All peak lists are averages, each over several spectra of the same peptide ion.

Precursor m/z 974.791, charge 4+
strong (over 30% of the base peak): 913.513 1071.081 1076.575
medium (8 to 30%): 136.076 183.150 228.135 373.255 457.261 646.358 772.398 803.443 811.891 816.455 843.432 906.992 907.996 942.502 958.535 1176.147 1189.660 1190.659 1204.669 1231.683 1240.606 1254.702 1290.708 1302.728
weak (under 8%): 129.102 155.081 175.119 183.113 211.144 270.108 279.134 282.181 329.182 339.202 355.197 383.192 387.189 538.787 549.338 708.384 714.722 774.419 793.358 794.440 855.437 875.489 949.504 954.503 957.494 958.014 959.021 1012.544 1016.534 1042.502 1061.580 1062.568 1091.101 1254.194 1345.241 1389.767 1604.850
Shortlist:
1) LNTPPAPHGEGALIVHPITPQPIGVVTIYPGISADVVR 0.90
Chemical formula: C179H287N47O50
Calculated mass: 3895.1360 Da
Intensity explained: 67%
Bond coverage: 17 of 37
Matched peaks: y1 at 175.119; y3 at 373.255; y6 at 646.358; y8 at 816.455; y9 at 913.513; y9²⁺ at 457.261; y10 at 1076.575; y10²⁺ at 538.787; y11 at 1189.660; y12 at 1290.708; y13 at 1389.767; b2 at 228.135; b3 at 329.182; b16 at 1604.850; b18²⁺ at 907.996; b19²⁺ at 958.535; b21²⁺ at 1071.081; b23²⁺ at 1176.147; b24²⁺ at 1204.669; b24³⁺ at 803.443; b25²⁺ at 1254.194; b19-H2O²⁺ at 949.504; b21-NH3²⁺ at 1062.568; b27-H2O²⁺ at 1345.241; PG internal at 155.081; PI-CO internal at 183.150; PI internal at 211.144; QPI internal at 339.202; PGIS internal at 355.197; ISAD internal at 387.189; Y immonium at 136.076; b19²⁺ isotope at 959.021; y11 isotope at 1190.659; b25²⁺ isotope at 1254.702

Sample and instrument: The sample under study is from Escherichia coli. MS2 fragmentation method: HCD.